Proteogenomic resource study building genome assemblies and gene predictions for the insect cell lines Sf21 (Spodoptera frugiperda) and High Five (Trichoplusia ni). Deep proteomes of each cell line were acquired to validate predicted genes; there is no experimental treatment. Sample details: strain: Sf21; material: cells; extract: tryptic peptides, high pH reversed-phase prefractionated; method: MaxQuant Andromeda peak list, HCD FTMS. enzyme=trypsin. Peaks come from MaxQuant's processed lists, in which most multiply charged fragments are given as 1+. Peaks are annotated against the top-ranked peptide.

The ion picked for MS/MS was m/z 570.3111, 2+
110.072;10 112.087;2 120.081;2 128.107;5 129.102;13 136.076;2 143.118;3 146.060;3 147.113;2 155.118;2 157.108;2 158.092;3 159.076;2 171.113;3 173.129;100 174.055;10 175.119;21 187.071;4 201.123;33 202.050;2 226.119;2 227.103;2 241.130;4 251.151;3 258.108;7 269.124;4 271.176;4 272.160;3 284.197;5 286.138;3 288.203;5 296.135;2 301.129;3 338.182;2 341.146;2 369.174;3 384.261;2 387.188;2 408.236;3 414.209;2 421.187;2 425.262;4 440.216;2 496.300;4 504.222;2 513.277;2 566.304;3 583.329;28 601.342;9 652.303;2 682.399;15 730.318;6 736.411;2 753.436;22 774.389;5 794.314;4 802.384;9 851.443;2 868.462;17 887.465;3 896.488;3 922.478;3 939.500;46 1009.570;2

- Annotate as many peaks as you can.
  * 175.12 = y1 +R
* 288.20 = y2 +L
* 425.26 = y3 +H
* 496.30 = y4 +A
* 583.33 = y5 +S
* 682.40 = y6 +V
* 753.44 = y7 +A
* 868.46 = y8 +D
* 939.50 = y9 +A
* 201.12 = b2 +TV
* 272.16 = b3 +A
* 387.19 = b4 +D
* 157.11 = y1-H2O
* 158.09 = y1-NH3
* 271.18 = y2-NH3
* 408.24 = y3-NH3
* 566.30 = y5-NH3
* 736.41 = y7-NH3
* 851.44 = y8-NH3
* 922.48 = y9-NH3
* 369.17 = b4-H2O
* 440.22 = b5-H2O
* 173.13 = a2
* 143.12 = internal VA-CO
* 159.08 = internal SA
* 171.11 = internal VA
* 187.07 = internal AD
* 251.15 = internal HL
* 258.11 = internal ADA
* 286.14 = internal VAD
* 296.14 = internal SAH
* 110.07 = imm H
* 112.09 = imm R-NH3

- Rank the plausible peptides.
  TVADAVSAHLR (99%)